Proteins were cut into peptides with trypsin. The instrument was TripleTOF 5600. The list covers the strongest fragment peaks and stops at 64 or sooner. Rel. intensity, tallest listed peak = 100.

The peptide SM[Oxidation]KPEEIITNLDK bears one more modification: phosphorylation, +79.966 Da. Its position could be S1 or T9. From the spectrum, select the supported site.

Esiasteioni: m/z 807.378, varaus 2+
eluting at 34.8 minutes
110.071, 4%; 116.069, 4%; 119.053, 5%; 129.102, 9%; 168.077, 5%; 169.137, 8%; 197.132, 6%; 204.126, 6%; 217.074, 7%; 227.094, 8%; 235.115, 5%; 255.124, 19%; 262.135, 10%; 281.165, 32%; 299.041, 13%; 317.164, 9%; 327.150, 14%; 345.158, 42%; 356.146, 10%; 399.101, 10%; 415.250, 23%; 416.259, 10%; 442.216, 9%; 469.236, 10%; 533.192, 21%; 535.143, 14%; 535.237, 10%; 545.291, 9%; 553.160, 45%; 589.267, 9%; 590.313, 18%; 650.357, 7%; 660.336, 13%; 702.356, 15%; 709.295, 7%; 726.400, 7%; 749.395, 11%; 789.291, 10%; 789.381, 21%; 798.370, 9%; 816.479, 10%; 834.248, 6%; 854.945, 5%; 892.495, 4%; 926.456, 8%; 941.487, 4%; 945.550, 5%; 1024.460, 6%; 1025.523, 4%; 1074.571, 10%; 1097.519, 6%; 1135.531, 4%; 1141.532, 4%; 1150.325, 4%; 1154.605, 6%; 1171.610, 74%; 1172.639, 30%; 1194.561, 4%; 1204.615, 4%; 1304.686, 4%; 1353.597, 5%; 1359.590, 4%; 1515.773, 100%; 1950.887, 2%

The ion evidence from y5 at 590.313, y7 at 816.479 and y10 at 1171.610 matches a modified S1 and not a modification on T9. Modified at S1: S[Phospho]M[Oxidation]KPEEIITNLDK.

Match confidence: firm
Marked peaks: y1-18 (129.10); y2 (262.14); b3-98 (345.16); internal PEE (356.15); b4-98 (442.22); y5 (590.31); y11^2+ (650.36); p-18^2+ (798.37); y7 (816.48); b8-98 (926.46); b8 (1024.46); y9 (1074.57); y10-17 (1154.61); y10 (1171.61)